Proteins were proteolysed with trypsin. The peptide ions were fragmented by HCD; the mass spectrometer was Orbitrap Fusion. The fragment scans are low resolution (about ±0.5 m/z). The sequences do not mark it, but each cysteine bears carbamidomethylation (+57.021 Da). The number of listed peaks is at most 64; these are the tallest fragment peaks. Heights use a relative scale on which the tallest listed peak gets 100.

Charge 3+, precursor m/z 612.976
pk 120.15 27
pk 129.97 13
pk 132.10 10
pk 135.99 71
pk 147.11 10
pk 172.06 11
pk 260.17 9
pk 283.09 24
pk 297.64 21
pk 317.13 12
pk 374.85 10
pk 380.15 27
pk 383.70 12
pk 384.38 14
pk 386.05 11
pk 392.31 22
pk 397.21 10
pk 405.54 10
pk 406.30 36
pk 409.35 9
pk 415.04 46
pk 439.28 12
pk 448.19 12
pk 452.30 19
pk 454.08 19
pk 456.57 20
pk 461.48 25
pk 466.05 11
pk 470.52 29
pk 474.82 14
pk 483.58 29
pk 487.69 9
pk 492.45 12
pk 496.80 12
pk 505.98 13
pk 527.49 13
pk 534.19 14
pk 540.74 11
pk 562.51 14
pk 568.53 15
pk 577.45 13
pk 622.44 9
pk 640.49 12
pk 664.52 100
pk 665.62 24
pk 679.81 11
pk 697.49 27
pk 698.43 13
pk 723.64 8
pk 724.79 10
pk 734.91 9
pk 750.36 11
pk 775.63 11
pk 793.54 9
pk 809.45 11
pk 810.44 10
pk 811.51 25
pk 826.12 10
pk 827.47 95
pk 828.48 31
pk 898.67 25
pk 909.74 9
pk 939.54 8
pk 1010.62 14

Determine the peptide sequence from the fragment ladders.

Precursor at m/z 612.976 and 3+, hence neutral mass 1835.906 Da.

y series, C-terminal residue first, counted from water plus a proton (19.018):
y1 147.11: +128.09 = K/Q
y2 260.17: +113.06 = L/I
y4 448.19: +188.02 = possibly G + M, or S + T (order not shown)
y5 577.45: +129.26 = E
y6 664.52: +87.07 = S
y7 827.47: +162.95 = Y
y8 898.67: +71.20 = A
Step from the last y ion to MH+: 938.24 = a gap that this step does not resolve

The b series is read from the N-terminus and starts from a proton (1.007):
b(n) 380.15: +379.14 = a gap that this step does not resolve
b(n) 527.49: +147.34 = F
b(n) 640.49: +113.00 = L/I
b(n) 697.49: +57.00 = G
b(n) 811.51: +114.02 = N
b(n) 939.54: +128.03 = K/Q
b(n) 1010.62: +71.08 = A

That gives [gap 379.14]FLGN(K/Q)AYSE[gap 188.02]L(K/Q); these steps do not settle the rest. Mass does not tell L from I, so L stands for either.

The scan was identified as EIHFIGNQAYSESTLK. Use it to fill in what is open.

379.14: EIH, 379.186 by calculation
188.02: ST, 188.080 by calculation
The peptide's calculated mass is 1835.905 Da.

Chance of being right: 99%
Explained peaks: F immonium = 120.15 | Y immonium = 135.99 | y1 = 147.11 | y2 = 260.17 | b3 = 380.15 | b7 2+ = 406.30 | y4 = 448.19 | b8-H2O 2+ = 461.48 | b8 2+ = 470.52 | b9 2+ = 505.98 | b4 = 527.49 | y5 = 577.45 | b5 = 640.49 | y6 = 664.52 | y6 isotope = 665.62 | b6 = 697.49 | b6 isotope = 698.43 | b7-H2O = 793.54 | y7-H2O = 809.45 | b7 = 811.51 | y7 = 827.47 | y7 isotope = 828.48 | y8 = 898.67 | b8 = 939.54 | b9 = 1010.62